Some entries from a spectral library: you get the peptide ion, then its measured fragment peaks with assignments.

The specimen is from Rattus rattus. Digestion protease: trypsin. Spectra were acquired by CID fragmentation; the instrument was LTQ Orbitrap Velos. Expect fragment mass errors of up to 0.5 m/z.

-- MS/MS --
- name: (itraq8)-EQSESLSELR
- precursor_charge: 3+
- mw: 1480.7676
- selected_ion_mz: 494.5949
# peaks
288.28 (20) = y2
325.27 (8) = b3++
352.98 (8) = y6++
380.76 (24)
381.39 (7)
389.71 (12)
415.44 (9)
417.38 (29) = y3 or y7++
424.32 (44) = b5-H2O++
431.33 (10)
433.36 (21) = b5++
434.33 (40) = b1
441.33 (12)
448.39 (7)
451.40 (30)
452.31 (7)
466.66 (12)
504.30 (100) = y4
505.27 (16) = y4 M+1
506.96 (9)
515.65 (8)
516.45 (10)
522.34 (18)
524.41 (14)
533.36 (29) = b7++
562.32 (41) = b2
589.00 (12) = b8-H2O++
617.42 (23) = y5
618.44 (7) = y5 M+1
649.38 (10) = b3
654.65 (8) = b9++
686.43 (10) = y6-H2O
704.44 (40) = y6
705.47 (13) = y6 M+1
778.42 (13) = b4
815.47 (8) = y7-H2O
847.46 (32) = b5-H2O
848.48 (9) = b5-H2O M+1
861.59 (12)
865.48 (12) = b5
Probability correct: 0.99

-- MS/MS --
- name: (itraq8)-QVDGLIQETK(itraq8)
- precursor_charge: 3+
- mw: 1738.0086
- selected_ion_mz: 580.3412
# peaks
258.18 (10)
387.63 (16)
396.47 (35)
405.31 (16) = a1 or y4++
409.31 (19) = b5++
433.37 (13) = b1
451.41 (77) = y1
452.57 (15) = y1 M+1
461.96 (15) = y5++
465.95 (50) = b6++
529.96 (10) = b7++
532.40 (14) = b2
552.40 (79) = y2
553.38 (13) = y2 M+1
594.53 (61) = b8++
628.88 (11)
636.12 (9) = b9-H2O++
644.92 (23) = b9++ or y9-H2O++
645.56 (27)
663.50 (18) = y3-H2O
666.74 (12)
681.49 (48) = y3
682.43 (12) = y3 M+1
703.75 (13)
704.48 (24) = b4
709.53 (31)
710.26 (15)
717.93 (18)
718.57 (19)
760.86 (12)
774.49 (10)
791.57 (16) = y4-H2O
792.53 (13)
809.56 (38) = y4
810.59 (11) = y4 M+1
817.55 (100) = b5
818.55 (28) = b5 M+1
930.64 (62) = b6
931.60 (25) = b6 M+1
1058.69 (12) = b7
Probability correct: 0.99

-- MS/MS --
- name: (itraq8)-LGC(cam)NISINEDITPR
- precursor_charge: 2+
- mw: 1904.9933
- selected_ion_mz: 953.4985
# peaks
418.28 (45) = b1
442.34 (13)
475.37 (14) = b2
486.31 (60) = y4
487.29 (9) = y4 M+1
601.34 (20) = y5
749.50 (37) = b4
750.52 (12) = b4 M+1
834.62 (18) = a5
844.54 (44) = y7
845.56 (28)
846.57 (33)
862.53 (45) = b5
863.50 (12) = b5 M+1
921.73 (13)
1044.58 (81) = y9
1045.60 (34) = y9 M+1
1062.63 (16) = b7
1157.71 (15) = y10
1271.64 (25) = y11
1272.71 (12) = y11 M+1
1305.72 (14) = b9
1306.64 (8) = b9 M+1
1403.64 (11) = b10-NH3
1420.70 (55) = b10
1421.70 (26) = b10 M+1
1431.62 (12) = y12
1432.71 (9) = y12 M+1
1488.73 (100) = y13
1489.72 (62) = y13 M+1
1533.83 (16) = b11
1534.86 (9) = b11 M+1
1584.84 (9)
1601.73 (85)
1602.77 (63)
1634.80 (9) = b12
1687.75 (23)
1688.82 (10)
1759.99 (13)
1761.92 (11)
Probability correct: 0.99

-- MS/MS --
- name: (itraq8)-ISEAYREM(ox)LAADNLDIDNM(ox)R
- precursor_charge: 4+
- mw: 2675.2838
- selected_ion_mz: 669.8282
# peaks
332.76 (3) = y5++
372.32 (6)
390.39 (3)
436.30 (12) = y3
487.34 (5) = b2-H2O
495.81 (5)
512.51 (6)
529.35 (3)
551.26 (51) = y4
552.28 (12) = y4 M+1
553.32 (3)
577.58 (5) = b7++
595.94 (6)
600.41 (23)
601.39 (7)
612.42 (3)
618.63 (5)
627.73 (3)
633.71 (100)
707.63 (24) = b9++
708.58 (3)
742.40 (5)
743.23 (40) = b10++
744.11 (9)
761.43 (6) = y6-H2O
778.67 (37) = b11++
779.46 (81) = y6
780.44 (26) = y6 M+1
781.43 (5)
835.11 (4)
836.21 (16) = b12++
837.10 (4)
893.25 (68) = b13++
894.16 (16)
949.83 (12) = b14++
950.62 (4)
998.78 (15)
999.61 (4)
1007.31 (37) = b15++
1008.18 (12)
Probability correct: 0.99